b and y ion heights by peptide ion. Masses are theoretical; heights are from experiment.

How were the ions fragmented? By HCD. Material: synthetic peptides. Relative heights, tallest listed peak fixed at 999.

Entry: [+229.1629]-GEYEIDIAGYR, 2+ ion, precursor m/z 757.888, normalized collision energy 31
(175.1190 m/z, 300) = y1+
(287.1917 m/z, 60) = b1+
(395.2037 m/z, 30) = y3+
(416.2343 m/z, 170) = b2+
(466.2408 m/z, 30) = y4+
(579.3250 m/z, 899) = y5+
(708.3402 m/z, 200) = b4+
(807.4359 m/z, 90) = y7+
(821.4243 m/z, 40) = b5+
(936.4512 m/z, 999) = b6+
(1049.5353 m/z, 90) = b7+
(1099.5419 m/z, 120) = y9+
(1120.5724 m/z, 140) = b8+
(1177.5939 m/z, 120) = b9+
(1228.5845 m/z, 20) = y10+
(1340.6571 m/z, 80) = b10+

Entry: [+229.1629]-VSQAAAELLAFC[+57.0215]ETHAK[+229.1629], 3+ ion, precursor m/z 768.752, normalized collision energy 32
(292.6895 m/z, 340) = y3++
(329.2386 m/z, 220) = b1+
(343.2133 m/z, 220) = y4++
(376.2757 m/z, 979) = y1+
(407.7346 m/z, 100) = y5++
(447.3128 m/z, 889) = y2+
(487.7500 m/z, 260) = y6++
(561.2842 m/z, 370) = y7++
(584.3718 m/z, 500) = y3+
(596.8027 m/z, 280) = y8++
(615.3663 m/z, 220) = b4+
(653.3448 m/z, 220) = y9++
(685.4194 m/z, 390) = y4+
(686.4034 m/z, 450) = b5+
(709.8868 m/z, 90) = y10++
(757.4406 m/z, 330) = b6+
(814.4620 m/z, 330) = y5+
(845.4452 m/z, 80) = y13++
(886.4832 m/z, 999) = b7+
(929.4720 m/z, 160) = b15++
(974.4927 m/z, 589) = y6+
(999.5672 m/z, 599) = b8+
(1112.6512 m/z, 270) = b9+
(1121.5610 m/z, 490) = y7+
(1183.6884 m/z, 340) = b10+
(1192.5983 m/z, 410) = y8+
(1305.6823 m/z, 140) = y9+
(1330.7568 m/z, 140) = b11+

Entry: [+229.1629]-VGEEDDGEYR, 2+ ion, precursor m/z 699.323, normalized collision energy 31
(175.1190 m/z, 240) = y1+
(329.2386 m/z, 250) = b1+
(338.1823 m/z, 989) = y2+
(386.2601 m/z, 50) = b2+
(515.3027 m/z, 150) = b3+
(524.2463 m/z, 999) = y4+
(639.2733 m/z, 589) = y5+
(644.3453 m/z, 140) = b4+
(754.3002 m/z, 90) = y6+
(759.3722 m/z, 589) = b5+
(874.3992 m/z, 919) = b6+
(883.3428 m/z, 130) = y7+
(931.4206 m/z, 120) = b7+
(1012.3854 m/z, 20) = y8+
(1060.4633 m/z, 969) = b8+
(1069.4069 m/z, 400) = y9+
(1223.5265 m/z, 170) = b9+